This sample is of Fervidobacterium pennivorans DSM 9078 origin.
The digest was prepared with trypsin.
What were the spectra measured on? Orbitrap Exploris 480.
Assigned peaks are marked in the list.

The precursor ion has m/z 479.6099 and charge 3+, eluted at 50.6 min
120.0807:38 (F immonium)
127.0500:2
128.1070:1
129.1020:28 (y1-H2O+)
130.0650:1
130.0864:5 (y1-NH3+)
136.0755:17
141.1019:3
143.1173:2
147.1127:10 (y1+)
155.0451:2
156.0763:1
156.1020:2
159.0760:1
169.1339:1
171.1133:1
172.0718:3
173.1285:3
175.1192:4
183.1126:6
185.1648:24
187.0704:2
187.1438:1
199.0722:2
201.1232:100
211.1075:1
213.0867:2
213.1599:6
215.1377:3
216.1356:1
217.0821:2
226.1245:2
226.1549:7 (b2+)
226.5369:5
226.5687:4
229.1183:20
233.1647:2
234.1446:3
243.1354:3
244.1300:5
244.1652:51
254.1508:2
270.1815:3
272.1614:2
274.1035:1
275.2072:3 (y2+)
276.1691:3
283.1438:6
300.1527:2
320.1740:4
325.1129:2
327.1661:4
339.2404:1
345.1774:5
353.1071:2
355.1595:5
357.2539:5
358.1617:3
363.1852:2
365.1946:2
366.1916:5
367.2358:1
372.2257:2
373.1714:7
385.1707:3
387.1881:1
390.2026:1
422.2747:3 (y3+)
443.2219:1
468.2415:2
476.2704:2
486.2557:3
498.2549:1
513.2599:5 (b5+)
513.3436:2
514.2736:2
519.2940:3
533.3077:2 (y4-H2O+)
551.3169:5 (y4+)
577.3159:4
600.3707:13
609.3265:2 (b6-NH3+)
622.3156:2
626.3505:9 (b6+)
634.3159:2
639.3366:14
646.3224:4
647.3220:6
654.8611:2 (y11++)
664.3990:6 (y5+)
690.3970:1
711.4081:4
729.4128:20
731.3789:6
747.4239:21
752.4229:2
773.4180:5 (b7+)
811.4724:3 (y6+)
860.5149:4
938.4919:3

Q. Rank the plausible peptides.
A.
1. KPSAELFLEFKK | near certain, 99%

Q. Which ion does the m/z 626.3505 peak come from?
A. Ion b6+ is the peak at m/z 626.3505: the first 6 residues (KPSAEL), charge 1+.

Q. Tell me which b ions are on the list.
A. b2, b5, b6 and b7.

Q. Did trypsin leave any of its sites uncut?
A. Number missed: 1, directly after K11.